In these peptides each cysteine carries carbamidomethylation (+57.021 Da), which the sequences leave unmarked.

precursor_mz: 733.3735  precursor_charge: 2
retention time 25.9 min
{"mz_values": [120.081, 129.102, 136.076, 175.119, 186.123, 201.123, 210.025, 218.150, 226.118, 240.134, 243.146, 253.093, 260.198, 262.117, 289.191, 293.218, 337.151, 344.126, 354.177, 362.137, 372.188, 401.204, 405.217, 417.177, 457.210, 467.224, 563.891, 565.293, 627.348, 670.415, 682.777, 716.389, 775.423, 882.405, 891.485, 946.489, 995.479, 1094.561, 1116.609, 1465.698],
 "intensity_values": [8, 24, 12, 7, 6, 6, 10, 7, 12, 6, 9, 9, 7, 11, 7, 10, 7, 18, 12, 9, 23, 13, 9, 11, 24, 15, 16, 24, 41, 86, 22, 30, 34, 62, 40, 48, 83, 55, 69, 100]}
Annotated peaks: 120.081 -> F immonium, 129.102 -> y_1-H2O, 201.123 -> y_2-NH3, 218.150 -> y_2, 226.118 -> b_2-NH3, 243.146 -> b_2, 289.191 -> y_3, 354.177 -> b_3-H2O, 372.188 -> b_3, 565.293 -> y_5, 882.405 -> y_8, 995.479 -> y_9, 1094.561 -> y_10
Best hit: NKEVIGMEEFAAK
Match confidence: 99%
Mods: none
Formula: C64H104N16O21S
Precursor mass error: +2.9 ppm
Matched intensity: 33%
Taxon: Chlamydomonas reinhardtii
Order not fixed by the main ion series: N1-K2, G6-E8, E9-F10, A12-K13

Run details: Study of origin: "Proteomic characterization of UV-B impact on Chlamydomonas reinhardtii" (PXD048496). Organism of origin: Chlamydomonas reinhardtii. Experimental condition: material: cells, membrane-enriched pellet; treatment: UV-B; time: 16 h; medium: High Salt Medium. Protease for the digest: trypsin. Instrument of acquisition: Q Exactive HF.